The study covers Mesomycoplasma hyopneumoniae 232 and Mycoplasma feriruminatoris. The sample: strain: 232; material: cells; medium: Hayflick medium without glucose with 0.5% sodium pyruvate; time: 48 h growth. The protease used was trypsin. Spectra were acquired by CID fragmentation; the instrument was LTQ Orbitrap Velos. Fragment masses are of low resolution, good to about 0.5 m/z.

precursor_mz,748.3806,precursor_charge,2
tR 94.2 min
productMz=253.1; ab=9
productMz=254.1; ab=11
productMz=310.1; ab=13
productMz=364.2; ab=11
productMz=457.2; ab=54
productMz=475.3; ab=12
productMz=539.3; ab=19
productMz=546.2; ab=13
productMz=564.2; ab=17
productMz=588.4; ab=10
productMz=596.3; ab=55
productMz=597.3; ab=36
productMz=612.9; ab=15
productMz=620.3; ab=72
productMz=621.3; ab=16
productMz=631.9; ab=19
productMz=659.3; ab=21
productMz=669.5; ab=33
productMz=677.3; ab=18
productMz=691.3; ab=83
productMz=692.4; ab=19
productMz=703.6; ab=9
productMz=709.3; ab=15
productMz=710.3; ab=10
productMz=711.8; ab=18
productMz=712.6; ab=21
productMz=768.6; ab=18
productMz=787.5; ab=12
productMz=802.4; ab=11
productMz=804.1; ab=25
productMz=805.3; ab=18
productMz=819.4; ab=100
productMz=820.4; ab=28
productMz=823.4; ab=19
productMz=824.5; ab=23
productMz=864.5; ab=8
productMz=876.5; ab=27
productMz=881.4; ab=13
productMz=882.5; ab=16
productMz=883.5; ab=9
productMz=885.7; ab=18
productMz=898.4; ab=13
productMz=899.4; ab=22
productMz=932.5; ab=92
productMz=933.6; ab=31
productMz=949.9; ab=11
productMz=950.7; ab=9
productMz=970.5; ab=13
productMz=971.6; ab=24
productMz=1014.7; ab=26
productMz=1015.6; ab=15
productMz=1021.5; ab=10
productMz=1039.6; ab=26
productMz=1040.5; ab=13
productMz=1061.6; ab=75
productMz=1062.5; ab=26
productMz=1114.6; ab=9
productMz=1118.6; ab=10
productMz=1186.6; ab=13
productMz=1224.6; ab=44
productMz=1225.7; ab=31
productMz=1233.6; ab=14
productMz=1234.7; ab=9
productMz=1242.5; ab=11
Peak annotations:
- 310.1: y2
- 457.2: y3
- 620.3: y4
- 691.3: y5
- 819.4: y6
- 932.5: y7
- 1061.6: y8
- 1224.6: y9
- 612.9: y9++
- 669.5: y10++
- 564.2: b5
- 677.3: b6
- 876.5: b8
- 1039.6: b9
- 1186.6: b10
- 802.4: y6-NH3
- 546.2: b5-H2O
- 659.3: b6-H2O
- 787.5: b7-H2O
- 1021.5: b9-H2O
- 621.3: y4 13C
- 692.4: y5 13C
- 820.4: y6 13C
- 933.6: y7 13C
- 1040.5: b9 13C
- 1062.5: y8 13C
- 1225.7: y9 13C
Shortlist:
1) ASLYEIQAYFYK | 0.99
Intensity explained: 60%; Bond coverage: 9 of 11; Organism: Mesomycoplasma hyopneumoniae; Observed mass: 1494.747 Da; Order taken from the database: A1-S2, Y11-K12